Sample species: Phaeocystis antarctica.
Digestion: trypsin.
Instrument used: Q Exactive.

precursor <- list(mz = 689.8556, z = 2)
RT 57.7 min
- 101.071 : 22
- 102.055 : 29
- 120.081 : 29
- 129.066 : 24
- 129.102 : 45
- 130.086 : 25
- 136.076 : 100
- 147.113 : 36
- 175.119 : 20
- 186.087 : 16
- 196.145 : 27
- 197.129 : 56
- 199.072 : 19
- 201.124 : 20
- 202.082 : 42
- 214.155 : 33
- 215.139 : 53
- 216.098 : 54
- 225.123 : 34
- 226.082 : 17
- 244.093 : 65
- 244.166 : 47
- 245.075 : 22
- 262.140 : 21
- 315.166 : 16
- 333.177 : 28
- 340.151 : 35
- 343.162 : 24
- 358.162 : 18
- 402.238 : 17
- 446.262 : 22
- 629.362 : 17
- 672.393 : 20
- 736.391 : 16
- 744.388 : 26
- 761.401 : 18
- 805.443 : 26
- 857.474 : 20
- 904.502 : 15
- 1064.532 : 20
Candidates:
  SNIC[+57.0215]VIDITSTR: probable, 90%
Mods: carbamidomethylation on C4 | Formula: C56H99N17O21S | Calculated mass: 1377.6922 Da | Precursor mass error: +3.2 ppm | Intensity explained: 12% | Bond coverage: 5 of 11 | Protein match: aspartate kinase (PANT1444_LOCUS13480, A0A7S0EUU4) | Protein positions: 105-116 | Measured neutral mass: 1377.697 Da | Residues whose order the peaks leave open: S1-N2, I6-T11
Interpreted peaks: y1 = 175.119, b2 = 202.082, b3 = 315.166, y7 = 805.443, y8 = 904.502, y9 = 1064.532
Probably co-isolated: ELDYLDGAVSAPK (2+, m/z 689.35): y1 = 147.113, y2 = 244.166, b3 = 358.162, y4 = 402.238, y7 = 629.362, y8 = 744.388, y9 = 857.474